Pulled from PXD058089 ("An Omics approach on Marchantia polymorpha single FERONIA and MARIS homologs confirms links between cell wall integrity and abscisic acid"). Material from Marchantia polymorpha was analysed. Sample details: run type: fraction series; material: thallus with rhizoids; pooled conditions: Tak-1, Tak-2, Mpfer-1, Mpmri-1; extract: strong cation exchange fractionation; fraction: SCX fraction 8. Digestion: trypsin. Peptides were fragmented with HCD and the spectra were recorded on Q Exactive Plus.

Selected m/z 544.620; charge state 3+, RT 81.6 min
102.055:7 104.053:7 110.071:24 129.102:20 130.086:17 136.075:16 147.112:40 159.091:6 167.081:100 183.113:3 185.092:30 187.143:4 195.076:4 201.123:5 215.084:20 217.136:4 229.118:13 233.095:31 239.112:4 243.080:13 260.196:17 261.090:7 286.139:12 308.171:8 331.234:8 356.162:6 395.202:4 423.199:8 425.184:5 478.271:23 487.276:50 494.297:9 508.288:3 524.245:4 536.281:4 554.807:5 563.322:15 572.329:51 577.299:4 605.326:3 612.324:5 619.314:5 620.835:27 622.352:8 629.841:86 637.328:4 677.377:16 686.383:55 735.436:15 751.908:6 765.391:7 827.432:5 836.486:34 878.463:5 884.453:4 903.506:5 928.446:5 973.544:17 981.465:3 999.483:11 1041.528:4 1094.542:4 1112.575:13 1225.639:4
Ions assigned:
* 147.11 = y1
* 260.20 = y2
* 331.23 = y3
* 494.30 = y4
* 622.35 = y5
* 735.44 = y6
* 836.49 = y7
* 973.54 = y8
* 487.28 = y8 2+
* 572.33 = y10 2+
* 629.84 = y11 2+
* 686.38 = y12 2+
* 751.91 = y13 2+
* 261.09 = b2
* 129.10 = y1-H2O
* 130.09 = y1-NH3
* 605.33 = y5-NH3
* 478.27 = y8-H2O 2+
* 563.32 = y10-H2O 2+
* 620.84 = y11-H2O 2+
* 677.38 = y12-H2O 2+
* 243.08 = b2-H2O
* 356.16 = b3-H2O
* 102.06 = a1
* 233.10 = a2
* 201.12 = int(LD-CO)
* 229.12 = int(LD)
* 239.11 = int(HT)
* 286.14 = int(LDG)
* 308.17 = int(GLH)
* 423.20 = int(DGLH)
* 104.05 = immonium M
* 110.07 = immonium H
* 136.08 = immonium Y
Hits: {"EMLDGLHTLQYAIK": "99%"}
Modifications: none | Molecular formula: C73H118N18O22S | Theoretical neutral mass: 1630.8389 Da | Explained intensity: 71% | Bonds covered: 12 of 13 | Observed mass: 1630.838 Da | Order not fixed by the main ion series: G5-L6